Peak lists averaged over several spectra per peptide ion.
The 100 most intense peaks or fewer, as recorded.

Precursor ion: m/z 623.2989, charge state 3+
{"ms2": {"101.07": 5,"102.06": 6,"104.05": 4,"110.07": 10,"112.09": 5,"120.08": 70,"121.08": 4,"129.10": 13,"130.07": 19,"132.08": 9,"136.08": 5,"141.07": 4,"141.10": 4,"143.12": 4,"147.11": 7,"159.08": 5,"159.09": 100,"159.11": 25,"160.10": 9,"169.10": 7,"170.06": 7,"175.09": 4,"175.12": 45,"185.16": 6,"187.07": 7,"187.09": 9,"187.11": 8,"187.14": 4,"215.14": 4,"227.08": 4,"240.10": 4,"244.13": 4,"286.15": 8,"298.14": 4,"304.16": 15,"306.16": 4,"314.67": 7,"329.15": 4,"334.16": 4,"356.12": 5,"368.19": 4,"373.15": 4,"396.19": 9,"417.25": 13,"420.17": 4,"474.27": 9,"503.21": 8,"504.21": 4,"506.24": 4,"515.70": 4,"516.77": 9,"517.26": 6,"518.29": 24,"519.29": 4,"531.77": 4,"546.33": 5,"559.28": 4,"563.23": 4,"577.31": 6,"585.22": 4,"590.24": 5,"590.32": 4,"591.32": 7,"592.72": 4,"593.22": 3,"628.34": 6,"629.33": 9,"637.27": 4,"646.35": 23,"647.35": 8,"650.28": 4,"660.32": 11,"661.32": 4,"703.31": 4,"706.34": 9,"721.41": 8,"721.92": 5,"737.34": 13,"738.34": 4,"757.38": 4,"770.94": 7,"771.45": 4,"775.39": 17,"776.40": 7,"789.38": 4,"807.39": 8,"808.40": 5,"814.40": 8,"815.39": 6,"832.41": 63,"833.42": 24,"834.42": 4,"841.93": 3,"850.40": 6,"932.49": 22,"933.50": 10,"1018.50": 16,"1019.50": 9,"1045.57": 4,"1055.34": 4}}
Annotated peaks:
159.09 → immonium W
120.08 → immonium F
832.41 → y7
175.12 → y1
833.42 → y7 M+1
518.29 → y4
646.35 → y5
775.39 → y6
1018.50 → y8
304.16 → y2
417.25 → y3
1019.50 → y8 M+1
160.10 → immonium W M+1
503.21 → b4
647.35 → y5 M+1
814.40 → y7-H2O
286.15 → y2-H2O
314.67 → y5-H2O++
187.07 → internal GE
776.40 → y6 M+1
628.34 → y5-H2O
102.06 → immonium E
815.39 → y7-NH3
101.07 → immonium Q
112.09 → immonium R-NH3
159.08 → internal GE-CO
590.24 → b5
244.13 → internal DK
834.42 → y7 M+2
519.29 → y4 M+1
757.38 → y6-H2O
504.21 → b4 M+1
373.15 → internal WGE
306.16 → internal FW-CO
121.08 → immonium F M+1
334.16 → internal FW
215.14 → internal TI
187.14 → internal TI-CO
Top candidate: [Carbamyl]-TDKDSLFWGEQTIER
How sure: likely, 75%
Not ruled out: TDK[Carbamyl]DSLFWGEQTIER - long shot, 20%
The peaks do not settle the modification site.
Source protein: Uncharacterized protein YccJ (yccJ, P0AB14) | Residues: 58-72 | Species: Escherichia coli

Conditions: Sample source (organism): Escherichia coli. Fragmentation used: HCD.